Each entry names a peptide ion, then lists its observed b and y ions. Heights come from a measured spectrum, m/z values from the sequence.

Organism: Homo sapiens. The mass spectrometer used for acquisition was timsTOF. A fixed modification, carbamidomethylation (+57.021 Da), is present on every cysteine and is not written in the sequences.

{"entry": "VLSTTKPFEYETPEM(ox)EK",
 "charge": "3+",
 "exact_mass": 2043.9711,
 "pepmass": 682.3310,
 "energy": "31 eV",
 "mass": [213.160,325.147,423.191,502.277,502.287,521.724,552.233,583.808,630.382,648.330,649.286,698.853,708.305,750.334,772.353,822.877,873.401,874.503,879.376,885.419,916.917,973.459,1003.546,1042.440,1166.609,1171.482,1295.652,1318.551,1415.604],
 "i": [599,552,500,711,241,570,364,658,699,288,846,170,452,999,452,282,429,194,341,264,852,717,206,347,323,341,353,206,217],
 "assignment": ["b(2)","y(5)(2+)","y(3)","b(9)(2+)","b(5)","y(8)(2+)","y(4)","b(10)(2+)","b(6)","b(11)(2+)","y(5)","b(12)(2+)","y(11)(2+)","y(6)","y(12)(2+)","y(13)(2+)","y(14)(2+)","b(8)","y(7)","b(15)(2+)","y(15)(2+)","y(16)(2+)","b(9)","y(8)","b(10)","y(9)","b(11)","y(10)","y(11)"]}

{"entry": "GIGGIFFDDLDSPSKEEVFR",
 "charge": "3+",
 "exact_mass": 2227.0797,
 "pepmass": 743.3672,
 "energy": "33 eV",
 "mass": [228.134,285.156,398.240,404.222,421.256,496.264,539.780,545.308,550.298,597.293,653.836,679.341,692.377,711.349,768.862,807.404,842.397,894.468,915.931,972.473,991.521,1000.984,1029.494,1078.553,1150.542,1421.691,1536.718],
 "i": [144,398,478,240,131,224,252,158,162,152,207,86,74,172,226,78,632,139,663,429,180,230,999,220,59,72,105],
 "assignment": ["b(3)","b(4)","b(5)","y(6)(2+)","y(3)","y(8)(2+)","y(9)(2+)","b(6)","y(4)","y(10)(2+)","y(11)(2+)","y(5)","b(7)","y(12)(2+)","y(13)(2+)","b(8)","y(14)(2+)","y(7)","y(15)(2+)","y(16)(2+)","y(8)","y(17)(2+)","y(18)(2+)","y(9)","b(11)","y(12)","y(13)"]}

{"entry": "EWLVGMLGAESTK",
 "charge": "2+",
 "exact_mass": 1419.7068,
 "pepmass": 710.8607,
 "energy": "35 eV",
 "mass": [316.129,335.193,429.213,464.235,528.282,535.272,585.303,592.294,705.378,716.344,829.428,836.418,893.440,992.508,1105.592,1274.609],
 "i": [374,58,147,99,84,123,283,78,251,132,60,163,999,223,76,46],
 "assignment": ["b(2)","y(3)","b(3)","y(4)","b(4)","y(5)","b(5)","y(6)","y(7)","b(6)","b(7)","y(8)","y(9)","y(10)","y(11)","b(12)"]}

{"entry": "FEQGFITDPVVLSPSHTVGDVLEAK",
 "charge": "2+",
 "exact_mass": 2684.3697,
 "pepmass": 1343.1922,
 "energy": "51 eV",
 "mass": [722.351,938.425,1252.653,1346.699,1452.769],
 "i": [567,512,999,248,280],
 "assignment": ["b(6)","b(8)","y(12)","b(12)","y(14)"]}

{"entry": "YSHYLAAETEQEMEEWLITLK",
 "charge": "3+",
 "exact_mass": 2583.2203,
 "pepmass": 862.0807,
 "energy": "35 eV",
 "mass": [361.245,468.217,474.329,518.740,551.225,581.812,583.262,587.413,647.291,664.309,710.363,711.812,735.346,773.492,774.884,777.332,806.383,841.854,902.535,906.375,925.448,935.426,999.415,1031.577,1036.473,1055.957,1112.499,1162.618,1165.516,1211.086,1219.565,1291.660,1422.617],
 "i": [999,430,694,398,587,550,453,647,860,176,615,435,361,240,328,522,254,559,319,532,426,213,402,227,356,268,435,541,365,310,375,287,157],
 "assignment": ["y(3)","b(8)(2+)","y(4)","b(9)(2+)","b(4)","y(9)(2+)","b(10)(2+)","y(5)","b(11)(2+)","b(5)","y(11)(2+)","b(12)(2+)","b(6)","y(6)","y(12)(2+)","b(13)(2+)","b(7)","b(14)(2+)","y(7)","b(15)(2+)","y(15)(2+)","b(8)","b(16)(2+)","y(8)","b(9)","b(17)(2+)","b(18)(2+)","y(9)","b(10)","y(20)(2+)","b(20)(2+)","y(10)","b(12)"]}

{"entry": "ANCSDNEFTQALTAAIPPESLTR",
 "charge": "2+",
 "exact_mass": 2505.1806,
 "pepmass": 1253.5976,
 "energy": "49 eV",
 "mass": [476.283,548.177,662.220,791.262,799.431,912.515,938.331,983.552,1054.589,1155.637,1167.437,1238.474,1339.758,1351.558,1452.606,1523.643],
 "i": [105,64,98,42,999,67,64,110,117,210,45,85,58,67,69,51],
 "assignment": ["y(4)","b(5)","b(6)","b(7)","y(7)","y(8)","b(8)","y(9)","y(10)","y(11)","b(10)","b(11)","y(13)","b(12)","b(13)","b(14)"]}